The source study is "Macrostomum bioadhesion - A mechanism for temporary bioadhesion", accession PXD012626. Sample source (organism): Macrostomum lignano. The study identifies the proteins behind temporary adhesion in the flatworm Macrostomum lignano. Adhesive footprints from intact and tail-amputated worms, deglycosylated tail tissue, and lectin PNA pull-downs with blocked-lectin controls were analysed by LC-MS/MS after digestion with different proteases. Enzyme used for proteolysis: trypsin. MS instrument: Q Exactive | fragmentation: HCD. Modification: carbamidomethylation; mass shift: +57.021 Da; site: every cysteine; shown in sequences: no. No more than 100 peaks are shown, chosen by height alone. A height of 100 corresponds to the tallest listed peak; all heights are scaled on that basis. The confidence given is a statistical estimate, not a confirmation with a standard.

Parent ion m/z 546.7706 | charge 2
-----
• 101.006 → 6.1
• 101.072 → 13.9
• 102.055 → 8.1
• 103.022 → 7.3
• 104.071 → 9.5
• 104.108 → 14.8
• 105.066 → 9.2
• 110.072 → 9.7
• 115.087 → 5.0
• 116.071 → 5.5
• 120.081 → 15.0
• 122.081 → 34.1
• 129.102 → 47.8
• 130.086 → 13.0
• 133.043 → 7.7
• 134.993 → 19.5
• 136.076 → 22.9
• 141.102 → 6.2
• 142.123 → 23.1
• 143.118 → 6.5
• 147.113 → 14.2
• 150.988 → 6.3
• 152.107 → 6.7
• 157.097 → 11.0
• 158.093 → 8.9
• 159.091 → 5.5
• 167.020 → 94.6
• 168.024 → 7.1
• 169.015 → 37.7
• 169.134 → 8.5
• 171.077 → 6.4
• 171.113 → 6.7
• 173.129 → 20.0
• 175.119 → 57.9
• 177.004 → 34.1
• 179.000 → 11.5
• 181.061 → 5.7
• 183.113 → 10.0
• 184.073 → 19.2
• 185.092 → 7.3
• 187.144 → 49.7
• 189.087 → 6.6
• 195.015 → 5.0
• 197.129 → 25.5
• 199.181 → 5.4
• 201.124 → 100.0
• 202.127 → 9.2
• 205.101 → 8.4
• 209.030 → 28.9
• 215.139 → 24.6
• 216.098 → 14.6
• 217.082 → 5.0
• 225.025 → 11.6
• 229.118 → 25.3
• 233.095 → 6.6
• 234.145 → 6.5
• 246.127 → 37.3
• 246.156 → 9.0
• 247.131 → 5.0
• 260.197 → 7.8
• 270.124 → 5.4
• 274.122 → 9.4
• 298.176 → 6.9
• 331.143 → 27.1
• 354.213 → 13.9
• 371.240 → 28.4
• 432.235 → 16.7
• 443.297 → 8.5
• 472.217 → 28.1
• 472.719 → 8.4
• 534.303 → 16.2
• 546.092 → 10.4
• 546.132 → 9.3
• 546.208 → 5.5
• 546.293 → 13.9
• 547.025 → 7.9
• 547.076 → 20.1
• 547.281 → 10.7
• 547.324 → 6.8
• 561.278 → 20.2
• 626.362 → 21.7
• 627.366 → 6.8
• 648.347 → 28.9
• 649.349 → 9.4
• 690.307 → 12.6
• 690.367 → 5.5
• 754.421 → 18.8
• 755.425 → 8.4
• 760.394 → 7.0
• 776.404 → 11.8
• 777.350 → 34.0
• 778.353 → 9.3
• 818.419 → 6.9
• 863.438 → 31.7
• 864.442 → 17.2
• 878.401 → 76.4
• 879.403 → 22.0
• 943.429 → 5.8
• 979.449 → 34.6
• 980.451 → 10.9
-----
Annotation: 175.119 y1 | 246.156 y2 | 432.235 y3 | 561.278 y4 | 777.350 y6 | 878.401 y7 | 979.449 y8 | 215.139 b2 | 158.093 y1-NH3 | 197.129 b2-H2O | 298.176 b3-H2O | 187.144 a2 | 102.055 imm. E | 159.091 imm. W | 778.353 y6 isotope | 879.403 y7 isotope | 980.451 y8 isotope
Proposed sequence: ITTSEEWAR - high
Modified residues: none
Calculated mass: 1091.5247 Da
Precursor mass error: +1.7 ppm
Backbone bonds with an ion: 7 of 8
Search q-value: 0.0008
Precursor neutral mass: 1091.527 Da
Residues the ladder does not order: S4-E5